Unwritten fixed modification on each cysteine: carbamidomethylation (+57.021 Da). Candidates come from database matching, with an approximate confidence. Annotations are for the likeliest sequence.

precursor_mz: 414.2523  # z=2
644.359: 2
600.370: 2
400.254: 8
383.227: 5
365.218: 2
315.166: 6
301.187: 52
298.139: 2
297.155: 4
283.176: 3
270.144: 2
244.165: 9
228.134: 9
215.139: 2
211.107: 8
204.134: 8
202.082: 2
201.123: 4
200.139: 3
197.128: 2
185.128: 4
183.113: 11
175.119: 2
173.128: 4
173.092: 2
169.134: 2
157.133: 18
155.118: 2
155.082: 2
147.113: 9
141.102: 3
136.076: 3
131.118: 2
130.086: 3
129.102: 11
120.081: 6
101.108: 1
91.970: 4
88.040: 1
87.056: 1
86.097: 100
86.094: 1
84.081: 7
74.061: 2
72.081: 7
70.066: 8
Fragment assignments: 147.11 = y(1) +K; 204.13 = y(2) +G; 301.19 = y(3) +P; 400.25 = y(4) +V; 600.37 = y(6) +SI; 228.13 = b(2) +LN; 315.17 = b(3) +S; 129.10 = y(1)-18; 130.09 = y(1)-17; 283.18 = y(3)-18; 383.23 = y(4)-17; 211.11 = b(2)-17; 297.16 = b(3)-18; 298.14 = b(3)-17; 200.14 = a(2); 155.08 = int. PG; 169.13 = int. VP-28; 173.13 = int. SI-28; 183.11 = int. SI-18; 197.13 = int. VP; 201.12 = int. SI; 202.08 = int. NS; 70.07 = imm(P); 72.08 = imm(V); 84.08 = imm(K-17); 86.10 = imm(L/I); 87.06 = imm(N); 101.11 = imm(K)
Sequences that fit:
* LNSIVPGK | very strong, 99%
Mods: none | Elemental formula: C37H66N10O11 | Theoretical neutral mass: 826.4913 Da | Error: -1.5 ppm | Matched intensity: 81% | Residues whose order the peaks leave open: L1-N2

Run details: enzyme=trypsin. How were the spectra acquired? On Q Exactive, using HCD.